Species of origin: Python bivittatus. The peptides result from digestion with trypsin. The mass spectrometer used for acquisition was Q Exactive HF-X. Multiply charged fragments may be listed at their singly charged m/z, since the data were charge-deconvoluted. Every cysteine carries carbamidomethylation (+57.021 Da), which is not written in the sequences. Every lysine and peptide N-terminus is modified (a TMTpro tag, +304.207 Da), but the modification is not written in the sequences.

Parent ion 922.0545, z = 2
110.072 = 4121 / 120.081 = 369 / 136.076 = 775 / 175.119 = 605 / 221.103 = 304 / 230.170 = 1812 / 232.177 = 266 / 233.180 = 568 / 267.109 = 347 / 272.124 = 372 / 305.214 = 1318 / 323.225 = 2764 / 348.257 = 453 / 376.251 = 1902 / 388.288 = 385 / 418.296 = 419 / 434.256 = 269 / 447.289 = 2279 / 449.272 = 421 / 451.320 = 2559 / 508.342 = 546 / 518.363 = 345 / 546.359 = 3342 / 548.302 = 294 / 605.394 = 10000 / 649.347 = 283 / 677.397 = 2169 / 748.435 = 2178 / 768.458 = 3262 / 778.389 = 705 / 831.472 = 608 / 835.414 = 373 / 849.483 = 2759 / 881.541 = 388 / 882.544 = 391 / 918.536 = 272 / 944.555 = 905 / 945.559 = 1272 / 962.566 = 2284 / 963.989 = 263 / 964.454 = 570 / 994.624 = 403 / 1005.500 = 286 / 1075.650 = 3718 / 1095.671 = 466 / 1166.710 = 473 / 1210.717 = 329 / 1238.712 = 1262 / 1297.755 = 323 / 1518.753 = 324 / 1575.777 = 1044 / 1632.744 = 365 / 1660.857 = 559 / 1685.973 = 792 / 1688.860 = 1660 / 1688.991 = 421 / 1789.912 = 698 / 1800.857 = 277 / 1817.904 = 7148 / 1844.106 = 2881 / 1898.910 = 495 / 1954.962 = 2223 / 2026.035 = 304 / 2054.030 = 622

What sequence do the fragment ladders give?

The neutral mass of the precursor (m/z 922.0545, 2+) is 1842.094 Da.

Beginning at water plus a proton (19.018), read the y ions from the C-terminus:
y1 451.320: +432.302 = K(+304.21)
y2 508.342: +57.022 = G
y3 605.394: +97.052 = P
y4 768.458: +163.064 = Y
y5 881.541: +113.083 = L/I
y6 994.624: +113.083 = L/I
y7 1095.671: +101.047 = T
y8 1166.710: +71.039 = A
y9 1297.755: +131.045 = M
Last y ion to whole peptide (MH+): 545.35 = a gap consistent with L/I + Q, after taking off the terminal +304.21

b series read N-terminus first; origin at a proton (1.007):
b1 376.251: +375.244 = A with the terminal +304.21
b2 447.289: +71.038 = A
b3 546.359: +99.070 = V
b4 677.397: +131.038 = M
b5 748.435: +71.038 = A
b6 849.483: +101.048 = T
b7 962.566: +113.083 = L/I
b8 1075.650: +113.084 = L/I
b9 1238.712: +163.062 = Y
Whole peptide (MH+, less water) minus the last b ion: 586.38 = a stretch that the mass alone does not identify

The peptide AAVMATLLYPGK is the match, with a theoretical mass of 1842.093 Da. Telling L from I takes more than these masses.

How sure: 0.99
Fragment assignments: 136.076: Y immonium; 305.214: cleaved tag; 348.257: a1+; 376.251: b1+; 447.289: b2+; 451.320: y1+; 508.342: y2+; 518.363: a3+; 546.359: b3+; 605.394: y3+; 677.397: b4+; 748.435: b5+; 768.458: y4+; 831.472: b6-H2O+; 849.483: b6+; 881.541: y5+; 882.544: y5+ isotope; 944.555: b7-H2O+; 962.566: b7+; 994.624: y6+; 1075.650: b8+; 1095.671: y7+; 1166.710: y8+; 1210.717: a9+; 1238.712: b9+; 1297.755: y9+